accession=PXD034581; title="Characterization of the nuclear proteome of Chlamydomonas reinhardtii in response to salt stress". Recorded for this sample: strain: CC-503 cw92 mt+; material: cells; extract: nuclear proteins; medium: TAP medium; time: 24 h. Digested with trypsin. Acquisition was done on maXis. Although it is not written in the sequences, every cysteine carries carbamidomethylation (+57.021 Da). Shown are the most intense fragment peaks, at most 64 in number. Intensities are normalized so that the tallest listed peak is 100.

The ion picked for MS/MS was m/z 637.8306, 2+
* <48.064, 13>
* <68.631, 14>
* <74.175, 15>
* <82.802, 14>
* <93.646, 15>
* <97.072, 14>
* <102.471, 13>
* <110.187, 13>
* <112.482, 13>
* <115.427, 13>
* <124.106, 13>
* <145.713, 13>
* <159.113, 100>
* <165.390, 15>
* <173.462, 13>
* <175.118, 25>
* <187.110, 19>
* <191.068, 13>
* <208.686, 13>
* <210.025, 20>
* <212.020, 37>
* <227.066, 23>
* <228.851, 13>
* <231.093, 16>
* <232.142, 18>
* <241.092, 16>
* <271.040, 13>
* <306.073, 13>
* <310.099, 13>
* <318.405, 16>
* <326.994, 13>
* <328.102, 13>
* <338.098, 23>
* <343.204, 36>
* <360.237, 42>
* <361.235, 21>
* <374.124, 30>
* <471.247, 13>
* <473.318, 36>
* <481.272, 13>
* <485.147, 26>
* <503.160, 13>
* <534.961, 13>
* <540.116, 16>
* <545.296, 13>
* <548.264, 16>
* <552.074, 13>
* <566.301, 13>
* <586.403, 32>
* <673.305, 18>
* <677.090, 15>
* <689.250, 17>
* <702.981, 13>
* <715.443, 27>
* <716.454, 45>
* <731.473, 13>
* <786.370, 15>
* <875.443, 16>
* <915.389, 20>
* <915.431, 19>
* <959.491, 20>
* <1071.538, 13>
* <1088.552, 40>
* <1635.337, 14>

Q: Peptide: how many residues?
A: The peptide has 11 residues.

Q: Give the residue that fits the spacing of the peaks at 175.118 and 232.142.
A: The peaks are 57.024 apart, matching glycine (G) with residue mass 57.021.

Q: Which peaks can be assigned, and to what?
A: 175.12 y1+ +R | 232.14 y2+ +G | 360.24 y3+ +K | 473.32 y4+ +L | 586.40 y5+ +L | 715.44 y6+ +E | 1088.55 y9+ +EDE | 187.11 b2+ +SV | 689.25 b6+ | 915.43 b8+ +LL | 343.20 y3-NH3+ | 471.25 y8-H2O++ | 1071.54 y9-NH3+ | 159.11 a2+ | 503.16 internal EDEE

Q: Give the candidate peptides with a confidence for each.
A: SVEDEELLKGR (0.99)

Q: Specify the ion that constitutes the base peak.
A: The annotation at m/z 159.113 is a2+, which stands for the first 2 residues (SV), charge 1+, minus CO.